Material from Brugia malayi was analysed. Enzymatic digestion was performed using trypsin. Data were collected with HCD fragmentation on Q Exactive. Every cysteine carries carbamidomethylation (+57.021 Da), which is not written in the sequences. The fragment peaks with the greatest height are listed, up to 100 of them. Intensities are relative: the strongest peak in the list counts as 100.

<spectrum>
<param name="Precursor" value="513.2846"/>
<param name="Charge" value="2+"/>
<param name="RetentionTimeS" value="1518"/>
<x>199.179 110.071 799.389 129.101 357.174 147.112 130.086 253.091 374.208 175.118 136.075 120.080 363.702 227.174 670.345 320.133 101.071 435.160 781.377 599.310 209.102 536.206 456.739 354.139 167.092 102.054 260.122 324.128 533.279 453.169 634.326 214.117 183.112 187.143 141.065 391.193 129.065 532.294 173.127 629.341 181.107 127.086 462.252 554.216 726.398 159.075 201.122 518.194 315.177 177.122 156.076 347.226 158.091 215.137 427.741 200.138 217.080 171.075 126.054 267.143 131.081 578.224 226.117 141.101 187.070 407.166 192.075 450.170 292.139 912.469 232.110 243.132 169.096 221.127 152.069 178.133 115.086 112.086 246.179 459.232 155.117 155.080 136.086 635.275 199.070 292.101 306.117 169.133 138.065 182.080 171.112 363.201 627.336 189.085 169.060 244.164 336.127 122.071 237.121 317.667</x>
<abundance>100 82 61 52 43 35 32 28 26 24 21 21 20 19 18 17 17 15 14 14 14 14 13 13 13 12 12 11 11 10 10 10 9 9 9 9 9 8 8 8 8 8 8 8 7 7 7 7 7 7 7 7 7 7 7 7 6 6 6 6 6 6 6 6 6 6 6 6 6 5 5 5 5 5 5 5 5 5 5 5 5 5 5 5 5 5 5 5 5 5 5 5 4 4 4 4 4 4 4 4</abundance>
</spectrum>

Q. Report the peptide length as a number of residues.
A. 9 residues.

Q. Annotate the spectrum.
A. 147.11 = y(1), 246.18 = y(2), 347.23 = y(3), 462.25 = y(4), 599.31 = y(5), 670.35 = y(6), 799.39 = y(7), 912.47 = y(8), 456.74 = y(8)++, 227.17 = b(2), 129.10 = y(1)-H2O, 130.09 = y(1)-NH3, 781.38 = y(7)-H2O, 391.19 = y(7)-H2O++, 199.18 = a(2), 324.13 = internal-AHD, 336.13 = internal-HDT-H2O, 354.14 = internal-HDT, 453.17 = internal-EAHD, 102.05 = imm(E), 110.07 = imm(H)

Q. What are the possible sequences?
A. LIEAHDTVK, 99%

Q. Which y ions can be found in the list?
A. y1, y2, y3, y4, y5, y6, y7 and y8.

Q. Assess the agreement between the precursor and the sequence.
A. Expected m/z 513.2849; deviation -0.6 ppm.

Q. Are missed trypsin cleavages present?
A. Missed sites: 0.